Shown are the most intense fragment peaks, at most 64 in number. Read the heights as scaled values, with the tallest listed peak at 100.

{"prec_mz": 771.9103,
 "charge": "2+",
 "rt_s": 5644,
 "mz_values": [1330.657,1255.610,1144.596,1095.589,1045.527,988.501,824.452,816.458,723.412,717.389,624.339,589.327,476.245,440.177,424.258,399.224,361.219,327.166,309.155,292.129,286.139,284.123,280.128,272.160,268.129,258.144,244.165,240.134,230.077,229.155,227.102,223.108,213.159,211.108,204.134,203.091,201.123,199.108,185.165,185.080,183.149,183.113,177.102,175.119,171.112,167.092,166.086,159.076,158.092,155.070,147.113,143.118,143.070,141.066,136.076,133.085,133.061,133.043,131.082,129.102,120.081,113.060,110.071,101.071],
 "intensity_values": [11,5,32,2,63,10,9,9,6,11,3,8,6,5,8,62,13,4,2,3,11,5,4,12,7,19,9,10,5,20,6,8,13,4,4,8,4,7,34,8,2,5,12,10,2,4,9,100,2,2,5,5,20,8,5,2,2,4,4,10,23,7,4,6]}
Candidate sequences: {"LVE(+57.02)VGGDVQLDSVR": "80%", "(+57.02)-LVEVGGDVQLDSVR": "10%"}
Organism: Homo sapiens
Precursor neutral mass: 1541.806 Da
Assigned peaks under the best match: 101.071 (imm Q) | 158.092 (y1-NH3) | 175.119 (y1) | 185.165 (a2) | 213.159 (b2) | 230.077 (internal GGD) | 361.219 (y3) | 399.224 (b3) | 476.245 (y4) | 589.327 (y5) | 717.389 (y6) | 816.458 (y7) | 988.501 (y9) | 1045.527 (y10) | 1144.596 (y11) | 1330.657 (y12)

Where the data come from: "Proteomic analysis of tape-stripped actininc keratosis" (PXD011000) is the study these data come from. Sample from Homo sapiens. Peptides were generated by digestion with trypsin. Mass spectrometer Q Exactive, fragmentation HCD.